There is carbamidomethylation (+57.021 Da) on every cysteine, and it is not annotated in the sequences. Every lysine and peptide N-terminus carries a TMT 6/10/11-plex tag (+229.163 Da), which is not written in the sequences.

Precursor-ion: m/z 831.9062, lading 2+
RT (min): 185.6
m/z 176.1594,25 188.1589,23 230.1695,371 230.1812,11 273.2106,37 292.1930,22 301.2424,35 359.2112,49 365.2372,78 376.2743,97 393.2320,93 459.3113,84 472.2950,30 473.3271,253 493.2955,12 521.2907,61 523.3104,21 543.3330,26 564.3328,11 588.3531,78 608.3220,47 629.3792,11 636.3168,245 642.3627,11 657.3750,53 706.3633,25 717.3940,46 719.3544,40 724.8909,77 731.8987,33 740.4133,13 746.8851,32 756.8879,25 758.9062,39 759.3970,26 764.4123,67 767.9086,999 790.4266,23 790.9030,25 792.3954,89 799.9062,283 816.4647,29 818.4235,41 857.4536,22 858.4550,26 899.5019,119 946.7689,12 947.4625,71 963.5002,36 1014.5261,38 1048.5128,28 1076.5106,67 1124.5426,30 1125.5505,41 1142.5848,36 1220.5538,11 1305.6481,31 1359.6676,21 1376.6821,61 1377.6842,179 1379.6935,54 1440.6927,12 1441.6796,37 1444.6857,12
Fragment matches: y1 +K at 376.2743 | y2 +M[Oxidation] at 523.3104 | b1 +Y at 393.2320 | b2 +Q at 521.2907 | b3 +D at 636.3168 | y2-CH4SO at 459.3113 | y3-CH4SO at 588.3531 | y4-CH4SO at 717.3940 | y5-CH4SO at 816.4647 | y6-CH4SO at 963.5002 | b4-CH4SO at 719.3544 | b5-CH4SO at 818.4235 | b6-CH4SO at 947.4625 | b7-CH4SO at 1076.5106 | a1 at 365.2372 | a2 at 493.2955 | a3 at 608.3220 | precursor-CH4SO++ at 799.9062 | tag ion at 230.1695
Peptide matches: {"YQDM[Oxidation]VEEM[Oxidation]K": "90%"}
Molecular formula: C65[13C]8H117N13[15N]2O24S2
Theoretical neutral mass: 1661.8046 Da
Protein: 14-3-3-like protein (erb14, Q7X7A7)
Position in protein: 23-31
Taxon: Chlamydomonas reinhardtii
Stretches of unproven order: M4-E7

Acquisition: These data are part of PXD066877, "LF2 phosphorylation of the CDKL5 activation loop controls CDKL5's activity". The origin of the sample is Chlamydomonas reinhardtii. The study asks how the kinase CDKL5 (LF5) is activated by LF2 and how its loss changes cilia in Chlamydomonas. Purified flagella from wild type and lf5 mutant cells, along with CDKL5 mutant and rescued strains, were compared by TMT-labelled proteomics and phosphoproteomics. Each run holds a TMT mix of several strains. The enzyme used for digestion was trypsin. Fragmentation was carried out by HCD.